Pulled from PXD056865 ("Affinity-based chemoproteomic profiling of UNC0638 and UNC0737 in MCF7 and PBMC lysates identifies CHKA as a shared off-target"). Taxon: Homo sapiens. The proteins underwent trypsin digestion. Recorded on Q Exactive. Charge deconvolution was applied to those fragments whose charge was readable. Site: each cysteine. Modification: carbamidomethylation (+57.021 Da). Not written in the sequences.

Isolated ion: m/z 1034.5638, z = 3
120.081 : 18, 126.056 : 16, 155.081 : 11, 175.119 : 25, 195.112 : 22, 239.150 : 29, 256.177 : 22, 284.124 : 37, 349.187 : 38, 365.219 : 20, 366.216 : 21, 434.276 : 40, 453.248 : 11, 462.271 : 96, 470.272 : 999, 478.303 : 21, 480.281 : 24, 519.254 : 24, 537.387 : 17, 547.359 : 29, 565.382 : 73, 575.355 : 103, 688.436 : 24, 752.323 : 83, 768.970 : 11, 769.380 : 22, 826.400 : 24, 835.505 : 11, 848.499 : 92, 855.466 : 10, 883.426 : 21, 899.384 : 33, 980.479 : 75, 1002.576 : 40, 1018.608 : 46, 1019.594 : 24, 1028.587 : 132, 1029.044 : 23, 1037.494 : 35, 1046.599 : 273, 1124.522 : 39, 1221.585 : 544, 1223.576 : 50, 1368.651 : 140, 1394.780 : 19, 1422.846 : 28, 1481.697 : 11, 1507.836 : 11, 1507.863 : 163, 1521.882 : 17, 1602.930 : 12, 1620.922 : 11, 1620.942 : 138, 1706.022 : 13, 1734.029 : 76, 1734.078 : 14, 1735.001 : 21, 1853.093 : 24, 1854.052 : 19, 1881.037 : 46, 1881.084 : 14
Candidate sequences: {"VRPVLPGEPTPPPGLLLFPSGPGGPSDPPTR": "99%"}
Monoisotopic mass: 3100.6710 Da | Intensity explained: 85% | Order taken from the database: V1-R2, P3-L5, P6-E8, P9-T10, P11-G14, P25-D27, P28-T30
Peaks accounted for:
y4 470.272
y13 1221.585
b10 1046.599
b15 1507.863
y14 1368.651
b16 1620.942
b10-H2O 1028.587
internal PPPGLL 575.355
internal PPPGL 462.271
b8 848.499
b17 1734.029
y10 980.479
b5 565.382
a10 1018.608
y12 1124.522
internal PPPG 349.187
internal PGE 284.124
y11 1037.494
b2-NH3 239.150
y1 175.119
a18 1853.093
y8 826.400
y11^2 519.254
y7 769.380
b2 256.177
internal PP 195.112
y9 883.426
internal PPGLL 478.303
internal PPGL 365.219
b14 1394.780
b2-NH3^2 120.081
a5 537.387
b18 1881.084
b16-H2O 1602.930
y4-NH3 453.248
internal PG 155.081